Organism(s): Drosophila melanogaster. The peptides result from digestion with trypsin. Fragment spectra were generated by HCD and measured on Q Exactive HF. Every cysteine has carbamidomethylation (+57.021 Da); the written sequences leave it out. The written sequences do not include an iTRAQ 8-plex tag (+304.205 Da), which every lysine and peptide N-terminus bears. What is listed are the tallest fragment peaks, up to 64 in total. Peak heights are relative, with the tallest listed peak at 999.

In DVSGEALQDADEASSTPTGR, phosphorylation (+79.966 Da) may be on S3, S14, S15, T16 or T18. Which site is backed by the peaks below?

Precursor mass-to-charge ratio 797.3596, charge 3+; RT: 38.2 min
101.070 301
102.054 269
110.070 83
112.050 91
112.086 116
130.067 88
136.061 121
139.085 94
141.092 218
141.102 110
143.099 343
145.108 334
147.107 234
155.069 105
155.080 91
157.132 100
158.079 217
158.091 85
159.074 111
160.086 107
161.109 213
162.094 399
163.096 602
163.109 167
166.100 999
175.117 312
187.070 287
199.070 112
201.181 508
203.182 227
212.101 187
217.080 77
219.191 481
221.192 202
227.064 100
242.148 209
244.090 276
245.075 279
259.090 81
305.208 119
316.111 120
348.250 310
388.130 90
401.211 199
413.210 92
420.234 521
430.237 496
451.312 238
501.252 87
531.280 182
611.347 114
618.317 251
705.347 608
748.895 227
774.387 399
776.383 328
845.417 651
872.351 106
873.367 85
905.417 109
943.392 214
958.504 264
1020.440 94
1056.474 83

A modification at S3 accounts for y7 at 705.347, y8 at 776.383 and b6 at 943.392, whereas one at S14 does not. ion(s): y6 at 618.317, y7 at 705.347 and y8 at 776.383 | fits: S3 | does not fit: S15. There is a fit between y6 at 618.317, y7 at 705.347 and y8 at 776.383 and S3, and none between y6 at 618.317, y7 at 705.347 and y8 at 776.383 and T16. The residue carrying it is S3: DVS(+79.97)GEALQDADEASSTPTGR.

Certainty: 99%
Fragment assignments: immonium Q at 101.070, immonium E at 102.054, immonium R-NH3 at 112.086, y1-NH3 at 158.091, y1 at 175.117, whole tag at 305.208, internal ADE at 316.111, y4-NH3 at 413.210, b1 at 420.234, y4 at 430.237, y5 at 531.280, y6 at 618.317, y7 at 705.347, b5-H3PO4 at 774.387, y8 at 776.383, b6-H3PO4 at 845.417, b5 at 872.351, y9 at 905.417, b6 at 943.392, b7-H3PO4 at 958.504, y10 at 1020.440, b7 at 1056.474